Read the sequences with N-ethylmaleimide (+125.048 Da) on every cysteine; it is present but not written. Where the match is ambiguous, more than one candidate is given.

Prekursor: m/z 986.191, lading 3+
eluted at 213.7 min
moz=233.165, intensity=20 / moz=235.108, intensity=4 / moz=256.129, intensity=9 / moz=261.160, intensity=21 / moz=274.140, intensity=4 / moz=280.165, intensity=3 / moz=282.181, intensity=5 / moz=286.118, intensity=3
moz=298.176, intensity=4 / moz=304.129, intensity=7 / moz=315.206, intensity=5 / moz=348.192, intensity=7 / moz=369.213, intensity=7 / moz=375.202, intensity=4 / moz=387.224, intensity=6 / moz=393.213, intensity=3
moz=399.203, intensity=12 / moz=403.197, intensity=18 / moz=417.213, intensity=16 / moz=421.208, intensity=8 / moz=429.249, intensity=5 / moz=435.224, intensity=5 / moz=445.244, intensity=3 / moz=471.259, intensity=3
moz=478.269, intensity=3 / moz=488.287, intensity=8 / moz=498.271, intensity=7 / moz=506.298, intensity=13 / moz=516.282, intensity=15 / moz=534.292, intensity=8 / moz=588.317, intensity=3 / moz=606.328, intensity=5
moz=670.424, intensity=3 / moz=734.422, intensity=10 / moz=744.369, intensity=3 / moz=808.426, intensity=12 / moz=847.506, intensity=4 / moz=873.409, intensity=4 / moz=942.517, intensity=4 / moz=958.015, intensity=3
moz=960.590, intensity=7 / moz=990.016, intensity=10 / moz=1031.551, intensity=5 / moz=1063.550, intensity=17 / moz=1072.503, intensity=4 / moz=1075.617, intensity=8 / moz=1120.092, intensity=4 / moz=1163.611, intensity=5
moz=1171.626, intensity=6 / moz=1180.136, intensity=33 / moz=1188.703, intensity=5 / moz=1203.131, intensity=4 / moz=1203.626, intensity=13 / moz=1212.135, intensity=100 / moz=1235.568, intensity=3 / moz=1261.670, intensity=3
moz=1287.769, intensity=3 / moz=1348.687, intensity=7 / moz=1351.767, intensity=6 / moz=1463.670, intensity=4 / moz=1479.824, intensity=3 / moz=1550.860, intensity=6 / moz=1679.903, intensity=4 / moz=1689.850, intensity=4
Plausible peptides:
- IFSSVPSIFGNQEAQYIDLIKQM(+15.99)LAK: confident, 99%
Modified residues: oxidation on M23
Formula: C135H214N32O40S
Calculated monoisotopic mass: 2955.5416 Da
Explained intensity: 73%
Backbone bonds with an ion: 19 of 25
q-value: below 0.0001
Protein: FI07923p (Karybeta3, Q9VN44)
Position in protein: 151-176
Taxon: Drosophila melanogaster
Observed mass: 2955.551 Da
Order taken from the database: I1-F2, G10-Q12, M23-K26
Assigned peaks: 233.165 (a2), 235.108 (internal FS), 256.129 (internal SSV-H2O), 261.160 (b2), 274.140 (internal SSV), 280.165 (internal PSI-H2O), 298.176 (internal PSI), 348.192 (b3), 417.213 (b4-H2O), 421.208 (internal FSSV), 435.224 (b4), 445.244 (internal PSIF), 478.269 (y4), 506.298 (a5), 516.282 (b5-H2O), 534.292 (b5), 606.328 (y5), 670.424 (y6-CH4SO), 734.422 (y6), 847.506 (y7), 958.015 (y17-CH4SO++), 960.590 (y8), 990.016 (y17++), 1031.551 (y18-CH4SO++), 1063.550 (y18++), 1075.617 (y9), 1120.092 (y19++), 1163.611 (y20++), 1180.136 (y21-CH4SO++), 1188.703 (y10), 1203.131 (y21-H2O++), 1203.626 (y21-NH3++), 1212.135 (y21++), 1261.670 (y22++), 1287.769 (y11-CH4SO), 1351.767 (y11), 1479.824 (y12), 1550.860 (y13), 1679.903 (y14)

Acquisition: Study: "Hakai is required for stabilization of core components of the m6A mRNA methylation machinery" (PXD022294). Sample source (organism): Drosophila melanogaster. Recorded for this sample: strain: S2R+; material: cells; genotype: control knockdown (lacZ dsRNA). Protease: trypsin. Instrument: Q Exactive Plus (fragmentation by HCD).